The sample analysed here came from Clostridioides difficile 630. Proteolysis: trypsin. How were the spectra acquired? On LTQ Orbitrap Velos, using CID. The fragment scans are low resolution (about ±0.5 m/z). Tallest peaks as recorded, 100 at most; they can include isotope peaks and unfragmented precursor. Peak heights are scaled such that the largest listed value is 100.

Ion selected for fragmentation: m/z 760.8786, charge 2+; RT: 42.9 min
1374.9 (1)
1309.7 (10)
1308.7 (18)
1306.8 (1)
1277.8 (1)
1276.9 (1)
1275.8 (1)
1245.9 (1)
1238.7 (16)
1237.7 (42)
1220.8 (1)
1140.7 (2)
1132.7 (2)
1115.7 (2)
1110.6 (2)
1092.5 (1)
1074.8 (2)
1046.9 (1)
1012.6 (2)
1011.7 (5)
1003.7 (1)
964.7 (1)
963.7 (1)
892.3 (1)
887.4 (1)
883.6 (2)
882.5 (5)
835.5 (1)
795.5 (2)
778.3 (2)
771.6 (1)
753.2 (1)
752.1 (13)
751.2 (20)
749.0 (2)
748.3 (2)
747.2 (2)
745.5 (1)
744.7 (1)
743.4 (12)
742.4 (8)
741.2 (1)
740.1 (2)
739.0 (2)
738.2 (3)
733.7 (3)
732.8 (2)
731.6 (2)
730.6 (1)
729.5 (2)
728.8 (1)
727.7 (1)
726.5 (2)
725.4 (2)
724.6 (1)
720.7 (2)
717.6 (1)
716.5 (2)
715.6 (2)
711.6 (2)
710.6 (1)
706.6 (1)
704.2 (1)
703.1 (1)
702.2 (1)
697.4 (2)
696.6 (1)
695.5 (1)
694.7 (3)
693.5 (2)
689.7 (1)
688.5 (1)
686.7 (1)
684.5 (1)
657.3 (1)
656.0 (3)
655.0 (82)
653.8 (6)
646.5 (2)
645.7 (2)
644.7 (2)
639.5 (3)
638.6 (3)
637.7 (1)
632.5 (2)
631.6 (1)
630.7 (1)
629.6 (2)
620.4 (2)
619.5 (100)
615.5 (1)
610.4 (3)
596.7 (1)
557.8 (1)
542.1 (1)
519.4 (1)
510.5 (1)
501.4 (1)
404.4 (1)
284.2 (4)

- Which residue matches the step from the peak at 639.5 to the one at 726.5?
  The two peaks differ by 87.0; this matches serine (S), residue mass 87.0.

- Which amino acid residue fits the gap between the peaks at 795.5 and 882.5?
  The spacing of 87.0 matches serine (S), whose residue mass is 87.0.

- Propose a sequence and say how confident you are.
    IVAPEESYNELEK - 99%

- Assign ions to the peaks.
  619.5: y10++, 655.0: y11++, 1237.7: y10, 1308.7: y11, 1238.7: y10 isotope, 1309.7: y11 isotope, 882.5: y7, 1011.7: y8, 284.2: b3, 610.4: y10-H2O++, 639.5: b6, 795.5: y6, 726.5: b7, 632.5: y5, 1012.6: y8 isotope, 883.6: y7 isotope